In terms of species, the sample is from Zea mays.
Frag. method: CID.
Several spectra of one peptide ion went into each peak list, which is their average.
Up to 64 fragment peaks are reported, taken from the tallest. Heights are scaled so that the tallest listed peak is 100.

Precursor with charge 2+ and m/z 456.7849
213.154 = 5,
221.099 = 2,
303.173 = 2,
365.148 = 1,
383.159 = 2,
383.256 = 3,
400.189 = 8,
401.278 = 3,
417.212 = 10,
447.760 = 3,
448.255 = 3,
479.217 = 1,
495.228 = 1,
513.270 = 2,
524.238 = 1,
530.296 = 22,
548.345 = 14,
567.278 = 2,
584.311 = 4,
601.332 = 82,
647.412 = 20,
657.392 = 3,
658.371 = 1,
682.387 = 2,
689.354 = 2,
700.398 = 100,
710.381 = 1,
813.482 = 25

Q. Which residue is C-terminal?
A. R = arginine.

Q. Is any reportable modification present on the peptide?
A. The answer is no.

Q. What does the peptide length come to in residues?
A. 8 residues.

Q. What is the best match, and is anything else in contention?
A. VLVAINQR
How sure: confident, 99%

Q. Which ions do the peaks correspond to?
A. 303.173 -> y2; 417.212 -> y3; 530.296 -> y4; 601.332 -> y5; 700.398 -> y6; 813.482 -> y7; 213.154 -> b2; 383.256 -> b4; 400.189 -> y3-NH3; 513.270 -> y4-NH3; 584.311 -> y5-NH3

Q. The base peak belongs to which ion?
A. The signal at m/z 700.398 corresponds to y6, namely the last 6 residues (VAINQR), charge 1+.